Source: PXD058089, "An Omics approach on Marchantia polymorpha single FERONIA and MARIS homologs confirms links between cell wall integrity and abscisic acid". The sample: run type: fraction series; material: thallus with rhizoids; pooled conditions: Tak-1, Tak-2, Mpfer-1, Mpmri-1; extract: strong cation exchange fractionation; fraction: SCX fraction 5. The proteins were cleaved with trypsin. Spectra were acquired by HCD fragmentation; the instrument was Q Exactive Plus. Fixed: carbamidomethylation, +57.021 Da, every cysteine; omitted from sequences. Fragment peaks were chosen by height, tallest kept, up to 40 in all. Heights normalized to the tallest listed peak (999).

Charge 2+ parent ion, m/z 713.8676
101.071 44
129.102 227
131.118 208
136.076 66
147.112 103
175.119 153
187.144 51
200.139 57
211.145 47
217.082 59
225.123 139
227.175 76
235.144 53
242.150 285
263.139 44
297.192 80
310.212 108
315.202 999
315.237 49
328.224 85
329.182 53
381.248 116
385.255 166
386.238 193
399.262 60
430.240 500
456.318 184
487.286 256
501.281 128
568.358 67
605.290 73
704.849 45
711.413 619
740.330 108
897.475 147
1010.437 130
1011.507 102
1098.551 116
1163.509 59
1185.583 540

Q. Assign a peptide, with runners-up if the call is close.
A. LQSSNGEPLAPGTR
How sure: 99%
Next best: none close

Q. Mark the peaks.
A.
175.119: y1
430.240: y4
501.281: y5
711.413: y7
897.475: y9
1098.551: y11
1185.583: y12
242.150: b2
329.182: b3
225.123: b2-NH3
211.145: int PL
101.071: Q immonium

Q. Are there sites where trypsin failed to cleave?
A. Missed cleavages: none.

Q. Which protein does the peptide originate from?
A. GH10 domain-containing protein (AXG93_4123s1050, A0A176WJE0), residues 600 to 613; it is shared, with other genes numbering 1.